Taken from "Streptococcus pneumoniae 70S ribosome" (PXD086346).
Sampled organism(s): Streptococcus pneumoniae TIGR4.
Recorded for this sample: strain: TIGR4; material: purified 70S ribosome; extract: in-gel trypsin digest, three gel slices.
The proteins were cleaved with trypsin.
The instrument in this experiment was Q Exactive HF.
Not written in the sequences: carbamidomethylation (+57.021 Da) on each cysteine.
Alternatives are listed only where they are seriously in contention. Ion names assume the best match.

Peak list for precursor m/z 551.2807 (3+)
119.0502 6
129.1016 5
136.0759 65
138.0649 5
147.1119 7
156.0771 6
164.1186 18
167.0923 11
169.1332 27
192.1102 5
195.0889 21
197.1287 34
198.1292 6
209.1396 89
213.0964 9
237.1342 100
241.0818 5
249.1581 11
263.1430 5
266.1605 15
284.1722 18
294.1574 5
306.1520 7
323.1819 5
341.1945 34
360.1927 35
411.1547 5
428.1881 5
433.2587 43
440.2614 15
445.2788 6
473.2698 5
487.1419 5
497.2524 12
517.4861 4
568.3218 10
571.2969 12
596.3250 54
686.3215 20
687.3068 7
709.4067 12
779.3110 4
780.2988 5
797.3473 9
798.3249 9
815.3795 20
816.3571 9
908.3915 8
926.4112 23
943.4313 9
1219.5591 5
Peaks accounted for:
147.1119 y1 +K
284.1722 y2 +H
341.1945 y3 +G
440.2614 y4 +V
571.2969 y5 +M
686.3215 y6 +D
815.3795 y7 +E
943.4313 y8 +Q
1219.5591 y10 +YI
237.1342 b2 +HV
433.2587 b4 +PV
596.3250 b5 +Y
709.4067 b6 +I
129.1016 y1-H2O
266.1605 y2-H2O
323.1819 y3-H2O
797.3473 y7-H2O
926.4112 y8-NH3
209.1396 a2
568.3218 a5
167.0923 GH-CO internal
169.1332 VP-CO internal
195.0889 GH internal
197.1287 VP internal
294.1574 VGH internal
360.1927 PVY internal
136.0759 imm(Y)
Peptide candidates:
#1 HVPVYIQEDMVGHK	99%
Chemical formula: C74H114N20O21S
Theoretical neutral mass: 1650.8188 Da
Error: +0.9 ppm
Bond coverage: 11 of 13
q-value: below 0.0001
Organism: Streptococcus pneumoniae